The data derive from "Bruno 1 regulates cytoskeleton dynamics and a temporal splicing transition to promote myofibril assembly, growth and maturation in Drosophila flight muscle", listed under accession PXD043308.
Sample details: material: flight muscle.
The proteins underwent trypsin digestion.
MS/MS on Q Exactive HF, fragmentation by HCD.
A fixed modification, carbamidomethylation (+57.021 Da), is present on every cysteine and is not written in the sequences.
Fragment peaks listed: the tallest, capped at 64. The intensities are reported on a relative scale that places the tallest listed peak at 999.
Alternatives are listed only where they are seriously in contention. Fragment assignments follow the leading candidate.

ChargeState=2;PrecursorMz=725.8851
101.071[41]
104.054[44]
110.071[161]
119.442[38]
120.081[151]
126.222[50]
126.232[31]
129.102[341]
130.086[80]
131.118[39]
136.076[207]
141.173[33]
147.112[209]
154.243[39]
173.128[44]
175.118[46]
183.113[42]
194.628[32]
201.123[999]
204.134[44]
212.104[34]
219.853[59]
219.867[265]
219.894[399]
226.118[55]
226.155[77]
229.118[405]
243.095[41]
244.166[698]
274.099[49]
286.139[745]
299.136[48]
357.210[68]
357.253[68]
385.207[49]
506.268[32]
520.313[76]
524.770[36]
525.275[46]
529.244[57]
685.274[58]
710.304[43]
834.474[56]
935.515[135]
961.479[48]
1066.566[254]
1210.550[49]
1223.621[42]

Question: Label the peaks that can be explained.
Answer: 147.11 y_1 +K, 244.17 y_2 +P, 357.25 y_3 +I, 520.31 y_4 +Y, 834.47 y_7 +NSI, 935.52 y_8 +T, 1066.57 y_9 +M, 229.12 b_2 +DI, 286.14 b_3 +G, 385.21 b_4 +V, 129.10 y_1-H2O, 130.09 y_1-NH3, 226.16 y_2-H2O, 524.77 y_9-H2O++, 525.28 y_9-NH3++, 201.12 a_2, 104.05 immonium M, 136.08 immonium Y

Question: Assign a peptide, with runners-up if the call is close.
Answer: DIGVMTNSIYIPK (almost certain, 99%)